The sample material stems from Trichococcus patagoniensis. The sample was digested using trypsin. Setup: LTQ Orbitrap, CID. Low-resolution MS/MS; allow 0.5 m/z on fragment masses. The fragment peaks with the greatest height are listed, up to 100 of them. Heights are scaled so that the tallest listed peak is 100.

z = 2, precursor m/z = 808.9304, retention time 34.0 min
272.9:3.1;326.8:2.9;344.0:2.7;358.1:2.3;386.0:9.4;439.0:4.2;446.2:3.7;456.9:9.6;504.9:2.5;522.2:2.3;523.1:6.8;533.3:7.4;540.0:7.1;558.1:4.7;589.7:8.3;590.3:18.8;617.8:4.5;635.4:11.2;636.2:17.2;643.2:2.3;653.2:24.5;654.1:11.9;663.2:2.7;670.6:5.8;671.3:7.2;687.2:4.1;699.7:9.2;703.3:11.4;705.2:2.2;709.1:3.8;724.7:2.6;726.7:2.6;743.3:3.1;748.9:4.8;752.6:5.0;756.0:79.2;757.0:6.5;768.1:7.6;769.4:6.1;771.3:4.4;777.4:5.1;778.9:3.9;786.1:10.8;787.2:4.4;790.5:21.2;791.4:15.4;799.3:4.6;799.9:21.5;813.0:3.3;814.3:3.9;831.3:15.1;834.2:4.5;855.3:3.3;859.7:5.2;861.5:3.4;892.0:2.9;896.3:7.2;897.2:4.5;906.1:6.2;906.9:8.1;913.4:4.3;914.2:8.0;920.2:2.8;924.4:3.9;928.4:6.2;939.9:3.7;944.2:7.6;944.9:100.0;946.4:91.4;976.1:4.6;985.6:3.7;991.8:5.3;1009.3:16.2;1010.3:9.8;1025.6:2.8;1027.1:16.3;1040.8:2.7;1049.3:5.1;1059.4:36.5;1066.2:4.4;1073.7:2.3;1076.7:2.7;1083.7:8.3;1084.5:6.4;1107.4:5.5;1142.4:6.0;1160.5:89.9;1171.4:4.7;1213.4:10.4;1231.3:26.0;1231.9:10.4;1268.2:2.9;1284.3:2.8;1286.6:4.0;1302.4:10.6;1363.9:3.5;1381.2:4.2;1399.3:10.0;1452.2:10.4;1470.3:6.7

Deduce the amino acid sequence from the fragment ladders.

The precursor ion at m/z 808.9304 carries charge 2+, so its neutral mass is 1615.846 Da.

Here is the y series, read from the C-terminus and starting from water plus a proton (19.018):
y ion 446.2: +427.2 = unidentified residues
y ion 533.3: +87.1 = S
y ion 590.3: +57.0 = G
y ion 703.3: +113.0 = L/I
y ion 831.3: +128.0 = K/Q
y ion 946.4: +115.1 = D
y ion 1059.4: +113.0 = L/I
y ion 1160.5: +101.1 = T
y ion 1231.3: +70.8 = A
y ion 1302.4: +71.1 = A
End of the y ladder to MH+: 314.5 = a gap that could be K/Q + W

With a proton (1.007) as the starting point, the b ladder from the N-terminus reads:
b ion 386.0: +385.0 = unidentified residues
b ion 456.9: +70.9 = A
b ion 558.1: +101.2 = T
b ion 671.3: +113.2 = L/I
b ion 786.1: +114.8 = D
b ion 914.2: +128.1 = K/Q
b ion 1171.4: +257.2 = a gap that could be A + W, or C(+57.02) + P, or E + K/Q, or R + T
b ion 1286.6: +115.2 = D
Delta mass, final b ion to full peptide (MH+ minus water): 312.2 = a gap consistent with R + R

Result: <314.5>AATLD(K/Q)LGSD<312.2>, incomplete where a mass is shown. L = Leu or Ile.

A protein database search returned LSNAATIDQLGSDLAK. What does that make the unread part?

LSN weighs 314.159, for the gap of 314.5.
LAK weighs 312.216, for the gap of 312.2.
The whole peptide comes to 1615.842 Da, against 1615.846 measured.

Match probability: 0.99
Explained peaks: 946.4 [y9]; 1160.5 [y11]; 1059.4 [y10]; 1231.3 [y12]; 653.2 [b7-H2O]; 799.9 [parent-H2O++]; 590.3 [y6]; 1009.3 [b10-H2O]; 831.3 [y8]; 703.3 [y7]; 786.1 [b8]; 1302.4 [y13]; 1213.4 [y12-H2O]; 1010.3 [b10-H2O M+1]; 456.9 [b5]; 386.0 [b4]; 699.7 [y14-H2O++]; 914.2 [b9]; 533.3 [y5]; 896.3 [b9-H2O]; 671.3 [b7]; 540.0 [b6-H2O]; 1142.4 [y11-H2O]; 1171.4 [b12]; 558.1 [b6]; 787.2 [b8 M+1]; 439.0 [b5-H2O]; 1286.6 [b13]; 814.3 [y8-NH3]; 446.2 [y4]; 643.2 [a7]; 358.1 [a4]